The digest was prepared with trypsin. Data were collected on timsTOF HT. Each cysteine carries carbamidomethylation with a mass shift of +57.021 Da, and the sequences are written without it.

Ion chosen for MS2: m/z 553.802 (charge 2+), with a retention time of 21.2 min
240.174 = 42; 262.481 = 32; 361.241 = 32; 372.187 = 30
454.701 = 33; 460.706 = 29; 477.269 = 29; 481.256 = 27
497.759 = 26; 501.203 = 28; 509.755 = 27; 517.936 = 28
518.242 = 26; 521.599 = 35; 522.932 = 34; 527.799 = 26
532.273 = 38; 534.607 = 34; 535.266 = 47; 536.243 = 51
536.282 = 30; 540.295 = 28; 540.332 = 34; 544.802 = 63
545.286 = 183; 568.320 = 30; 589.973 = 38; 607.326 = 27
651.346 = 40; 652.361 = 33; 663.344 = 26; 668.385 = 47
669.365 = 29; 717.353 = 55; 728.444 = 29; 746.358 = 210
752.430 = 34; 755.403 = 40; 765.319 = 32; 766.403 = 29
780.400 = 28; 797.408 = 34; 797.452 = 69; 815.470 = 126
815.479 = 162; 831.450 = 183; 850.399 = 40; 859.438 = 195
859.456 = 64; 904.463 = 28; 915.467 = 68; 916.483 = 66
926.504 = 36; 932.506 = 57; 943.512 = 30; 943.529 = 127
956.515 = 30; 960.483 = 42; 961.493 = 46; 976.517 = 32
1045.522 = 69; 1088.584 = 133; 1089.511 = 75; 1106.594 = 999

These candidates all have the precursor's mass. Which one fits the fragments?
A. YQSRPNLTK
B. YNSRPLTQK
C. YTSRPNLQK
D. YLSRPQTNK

Answer: A, YQSRPNLTK. Number of matched b and y ions: 8 for A, 2 for B, 2 for C and 2 for D.

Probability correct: 99%
Annotation: y_3 361.241, y_6 728.444, y_7 815.470, y_8 943.529, b_4 535.266, b_6 746.358, b_7 859.438, b_8 960.483, y_7-18 797.452, y_8-17 926.504, b_4-17 518.242, a_7 831.450, prec-18^2 544.802, prec-17^2 545.286, prec 1106.594, b_8+i 961.493